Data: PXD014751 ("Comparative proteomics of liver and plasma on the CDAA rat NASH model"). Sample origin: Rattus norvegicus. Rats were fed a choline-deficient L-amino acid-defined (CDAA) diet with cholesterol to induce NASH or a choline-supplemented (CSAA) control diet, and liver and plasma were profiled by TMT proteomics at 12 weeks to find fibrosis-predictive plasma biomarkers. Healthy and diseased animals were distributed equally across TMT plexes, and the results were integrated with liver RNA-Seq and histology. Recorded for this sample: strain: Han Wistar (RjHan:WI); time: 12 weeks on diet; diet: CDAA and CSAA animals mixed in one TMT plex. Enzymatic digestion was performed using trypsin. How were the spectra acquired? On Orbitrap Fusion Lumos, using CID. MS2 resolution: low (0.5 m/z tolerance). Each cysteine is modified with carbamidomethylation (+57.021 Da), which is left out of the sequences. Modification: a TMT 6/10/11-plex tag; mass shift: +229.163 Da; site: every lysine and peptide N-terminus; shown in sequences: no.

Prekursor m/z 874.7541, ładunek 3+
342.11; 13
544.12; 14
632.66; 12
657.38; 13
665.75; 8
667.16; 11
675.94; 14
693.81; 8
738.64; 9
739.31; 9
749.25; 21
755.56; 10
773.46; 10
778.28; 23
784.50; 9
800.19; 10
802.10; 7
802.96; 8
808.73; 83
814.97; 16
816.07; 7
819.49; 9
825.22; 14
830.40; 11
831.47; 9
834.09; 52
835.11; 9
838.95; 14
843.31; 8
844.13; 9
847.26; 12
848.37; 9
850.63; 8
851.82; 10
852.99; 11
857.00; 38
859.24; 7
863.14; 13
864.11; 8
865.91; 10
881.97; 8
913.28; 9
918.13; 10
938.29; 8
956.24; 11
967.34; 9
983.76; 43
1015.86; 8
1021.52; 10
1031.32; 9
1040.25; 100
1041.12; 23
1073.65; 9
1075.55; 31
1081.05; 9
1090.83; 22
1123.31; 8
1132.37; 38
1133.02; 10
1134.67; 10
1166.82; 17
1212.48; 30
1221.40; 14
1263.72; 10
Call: GQVSTATFLESCGVADLITTCY
Estimated confidence: 90%
Modified residues: only the fixed ones; Molecular formula: C110[13C]4H181N26[15N]O39S2; Calculated monoisotopic mass: 2621.2556 Da; Precursor mass error: -5.8 ppm; Share of listed intensity explained: 42%; Bond coverage: 12 of 21; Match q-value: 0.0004; Observed mass: 2621.240 Da; Peptide ends: one end was not made by the enzyme; Order not fixed by the main ion series: G1-A6, T7-F8, C12-G13, A15-L17
Fragment ions: 342.11 (y2) | 544.12 (y4) | 657.38 (y5) | 675.94 (b11++) | 773.46 (b6) | 784.50 (b13++) | 834.09 (b14++) | 918.13 (b16-H2O++) | 938.29 (y8-H2O) | 956.24 (y8) | 983.76 (b17++) | 1021.52 (b8) | 1040.25 (b18++) | 1090.83 (b19++) | 1132.37 (b20-H2O++) | 1134.67 (b9) | 1212.48 (b21-H2O++) | 1221.40 (b21++) | 1263.72 (b10)